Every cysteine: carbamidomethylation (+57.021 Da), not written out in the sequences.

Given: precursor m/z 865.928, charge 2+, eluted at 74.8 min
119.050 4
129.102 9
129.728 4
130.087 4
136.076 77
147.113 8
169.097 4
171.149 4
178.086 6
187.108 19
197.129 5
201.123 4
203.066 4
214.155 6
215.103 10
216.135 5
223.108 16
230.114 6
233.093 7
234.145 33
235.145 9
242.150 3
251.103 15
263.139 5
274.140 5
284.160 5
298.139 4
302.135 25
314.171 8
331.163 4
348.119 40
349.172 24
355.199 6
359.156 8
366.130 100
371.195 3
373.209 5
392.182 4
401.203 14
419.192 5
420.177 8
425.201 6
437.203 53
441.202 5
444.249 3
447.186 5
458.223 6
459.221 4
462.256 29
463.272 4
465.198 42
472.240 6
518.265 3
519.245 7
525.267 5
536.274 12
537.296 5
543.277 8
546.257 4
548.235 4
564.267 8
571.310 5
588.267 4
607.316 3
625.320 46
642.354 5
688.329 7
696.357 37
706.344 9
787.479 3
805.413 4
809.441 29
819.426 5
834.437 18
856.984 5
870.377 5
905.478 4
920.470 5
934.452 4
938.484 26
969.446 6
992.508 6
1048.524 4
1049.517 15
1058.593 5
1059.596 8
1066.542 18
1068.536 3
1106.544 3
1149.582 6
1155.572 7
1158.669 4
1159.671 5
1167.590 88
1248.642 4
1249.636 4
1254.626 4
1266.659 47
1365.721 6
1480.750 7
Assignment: YSDVVTQELAYLDSK 0.99
PTMs: none; Elemental formula: C77H119N17O28; Calculated mass: 1729.8410 Da; Source protein: Uncharacterized protein (PBR_1042, D8DSW1); Position in protein: 328-342; Stretches of unproven order: Y1-S2
Interpreted peaks:
129.102	y1-H2O
130.087	y1-NH3
136.076	imm Y
147.113	y1
187.108	internal DV-CO
201.123	internal VT
203.066	internal SD
215.103	internal DV
216.135	y2-H2O
223.108	a2
230.114	internal TQ
233.093	b2-H2O
234.145	y2
251.103	b2
302.135	internal SDV
314.171	internal DVV
331.163	y3-H2O
348.119	b3-H2O
349.172	y3
359.156	internal TQE
366.130	b3
371.195	internal QEL
392.182	internal YLD
401.203	internal SDVV
437.203	a4
444.249	y4-H2O
447.186	b4-H2O
458.223	internal VTQE
462.256	y4
465.198	b4
472.240	internal TQEL
525.267	y9-NH3^2
536.274	a5
546.257	b5-H2O
564.267	b5
625.320	y5
696.357	y6
809.441	y7
920.470	y8-H2O
938.484	y8
1048.524	y9-H2O
1049.517	y9-NH3
1066.542	y9
1106.544	b10
1149.582	y10-H2O
1167.590	y10
1248.642	y11-H2O
1249.636	y11-NH3
1266.659	y11
1365.721	y12
1480.750	y13
Probable co-eluting peptide: ITSAPGANNGIMNVVYSAPAEYNLK (3+), giving b4 373.209, y7 834.437, y8 905.478, y9 992.508, y10 1155.572

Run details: Organism of origin: Segatella baroniae B14. The sample: strain: B14; material: cells; medium: M2-B. Proteins were proteolysed with trypsin. Run on Q Exactive HF, fragmented with HCD.